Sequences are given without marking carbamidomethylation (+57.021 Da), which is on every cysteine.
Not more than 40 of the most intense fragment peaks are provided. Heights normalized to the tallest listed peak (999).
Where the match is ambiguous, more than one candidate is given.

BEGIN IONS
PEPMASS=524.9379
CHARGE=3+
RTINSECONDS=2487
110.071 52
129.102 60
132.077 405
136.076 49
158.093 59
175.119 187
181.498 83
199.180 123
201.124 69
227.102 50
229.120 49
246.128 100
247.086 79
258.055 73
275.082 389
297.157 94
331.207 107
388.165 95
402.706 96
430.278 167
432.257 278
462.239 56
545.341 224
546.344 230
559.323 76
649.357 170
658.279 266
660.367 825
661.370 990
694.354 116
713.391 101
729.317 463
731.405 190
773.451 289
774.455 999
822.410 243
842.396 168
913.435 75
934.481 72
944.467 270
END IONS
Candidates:
1) SRPDSDALATEAALR (99%)
PTMs: none
Formula: C64H109N21O25
Matched intensity: 30%
Backbone bonds with an ion: 7 of 14
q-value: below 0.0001
Precursor neutral mass: 1571.792 Da
Order not shown by the fragments: S1-D6, A12-L14
Annotation:
y6 660.367
b7 729.317
b6 658.279
y7 731.405
y1 175.119
b8 842.396
y4 430.278
y7-18 713.391
y5 559.323
b9 913.435
y1-17 158.093

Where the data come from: The specimen is from Toxoplasma gondii ME49. Experimental condition: strain: ME49; extract: in-gel tryptic digest. The digest was prepared with trypsin. The peptides were measured on Orbitrap Eclipse.